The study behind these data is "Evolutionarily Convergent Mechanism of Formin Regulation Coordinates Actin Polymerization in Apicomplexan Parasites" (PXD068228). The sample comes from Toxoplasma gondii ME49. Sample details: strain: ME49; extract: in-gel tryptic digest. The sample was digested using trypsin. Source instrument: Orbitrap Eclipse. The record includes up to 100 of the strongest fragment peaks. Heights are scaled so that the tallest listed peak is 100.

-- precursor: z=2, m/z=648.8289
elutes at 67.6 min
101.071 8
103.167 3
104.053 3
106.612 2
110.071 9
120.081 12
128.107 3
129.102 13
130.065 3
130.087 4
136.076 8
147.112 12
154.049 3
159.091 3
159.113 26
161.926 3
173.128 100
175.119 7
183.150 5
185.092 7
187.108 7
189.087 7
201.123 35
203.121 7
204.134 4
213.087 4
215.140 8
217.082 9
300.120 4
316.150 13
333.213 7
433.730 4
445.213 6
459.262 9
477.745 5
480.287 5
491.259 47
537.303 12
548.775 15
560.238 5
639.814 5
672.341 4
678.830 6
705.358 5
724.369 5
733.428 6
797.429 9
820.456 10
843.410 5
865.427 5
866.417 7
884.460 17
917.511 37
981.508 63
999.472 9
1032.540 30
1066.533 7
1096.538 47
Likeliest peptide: TVDPSM(ox)LGFSVK, almost certain, 99%
Elemental formula: C57H93N13O19S | Theoretical neutral mass: 1295.6431 Da | Precursor mass error: +0.1 ppm | Intensity explained: 78% | Bonds covered: 8 of 11 | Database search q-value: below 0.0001 | Protein: GYF domain-containing protein (TGME49_298610, A0A125YK80) | Species: Toxoplasma gondii | Measured neutral mass: 1295.643 Da | Stretches of unproven order: T1-V2, M6-L7, S10-V11
Ions assigned:
* 104.053 = imm(M)
* 120.081 = imm(F)
* 129.102 = y1-H2O
* 130.087 = y1-NH3
* 147.112 = y1
* 159.113 = internal SV-CO
* 173.128 = a2
* 185.092 = internal PS
* 187.108 = internal SV
* 201.123 = b2
* 213.087 = internal DP
* 300.120 = internal DPS
* 316.150 = b3
* 333.213 = y3
* 433.730 = y8-H2O^2+
* 445.213 = internal PSM(ox)L
* 459.262 = y9-CH4SO^2+
* 480.287 = y4
* 491.259 = y9^2+
* 537.303 = y5
* 548.775 = y10^2+
* 639.814 = p-H2O^2+
* 733.428 = y7-CH4SO
* 797.429 = y7
* 820.456 = y8-CH4SO
* 884.460 = y8
* 917.511 = y9-CH4SO
* 981.508 = y9
* 1032.540 = y10-CH4SO
* 1096.538 = y10